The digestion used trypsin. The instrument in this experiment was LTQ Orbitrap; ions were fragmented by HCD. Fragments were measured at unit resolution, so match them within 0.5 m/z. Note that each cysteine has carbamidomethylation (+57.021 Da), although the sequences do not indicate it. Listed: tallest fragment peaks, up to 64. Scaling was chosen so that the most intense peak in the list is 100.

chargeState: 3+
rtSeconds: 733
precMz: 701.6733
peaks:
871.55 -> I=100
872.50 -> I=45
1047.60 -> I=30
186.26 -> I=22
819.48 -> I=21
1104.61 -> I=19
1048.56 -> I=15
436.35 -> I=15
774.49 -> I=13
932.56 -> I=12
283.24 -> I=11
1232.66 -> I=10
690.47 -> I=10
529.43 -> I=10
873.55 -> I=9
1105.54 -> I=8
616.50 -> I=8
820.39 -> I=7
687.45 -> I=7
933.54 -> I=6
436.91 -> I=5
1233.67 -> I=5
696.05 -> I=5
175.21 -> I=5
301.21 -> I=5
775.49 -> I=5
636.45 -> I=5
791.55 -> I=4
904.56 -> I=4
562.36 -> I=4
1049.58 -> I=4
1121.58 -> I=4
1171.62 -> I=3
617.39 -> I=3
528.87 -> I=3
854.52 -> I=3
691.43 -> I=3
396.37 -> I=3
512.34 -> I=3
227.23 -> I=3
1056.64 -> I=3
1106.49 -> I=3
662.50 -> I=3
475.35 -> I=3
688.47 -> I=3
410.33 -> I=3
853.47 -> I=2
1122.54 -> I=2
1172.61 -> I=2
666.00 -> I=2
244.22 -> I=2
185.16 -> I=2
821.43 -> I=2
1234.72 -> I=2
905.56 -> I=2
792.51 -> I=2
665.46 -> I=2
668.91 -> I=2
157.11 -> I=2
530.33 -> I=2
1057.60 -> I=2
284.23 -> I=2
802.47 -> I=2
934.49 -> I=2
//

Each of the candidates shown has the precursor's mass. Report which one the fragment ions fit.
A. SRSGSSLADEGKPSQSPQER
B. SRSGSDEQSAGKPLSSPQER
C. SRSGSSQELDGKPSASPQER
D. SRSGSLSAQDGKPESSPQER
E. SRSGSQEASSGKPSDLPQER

Final answer: C, SRSGSSQELDGKPSASPQER. How many b and y ions does each candidate match? 10 for A, 6 for B, 21 for C, 7 for D and 4 for E.

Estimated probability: 99%
Marked peaks:
871.55: y8
872.50: y8 M+1
1047.60: b10
819.48: b8
1104.61: b11
1048.56: b10 M+1
436.35: y8^2
774.49: y7
932.56: b9
1232.66: b12
690.47: b7
529.43: y4
1105.54: b11 M+1
616.50: y5
820.39: b8 M+1
687.45: y6
933.54: b9 M+1
1233.67: b12 M+1
175.21: y1
775.49: y7 M+1
904.56: a9
562.36: b6
1171.62: y11
617.39: y5 M+1
528.87: y10^2
854.52: y8-17
691.43: b7 M+1
512.34: y4-17
227.23: b2-17
1056.64: y10
475.35: b5
688.47: y6 M+1
410.33: b8^2
853.47: y8-18
1172.61: y11 M+1
244.22: b2
530.33: y4 M+1
1057.60: y10 M+1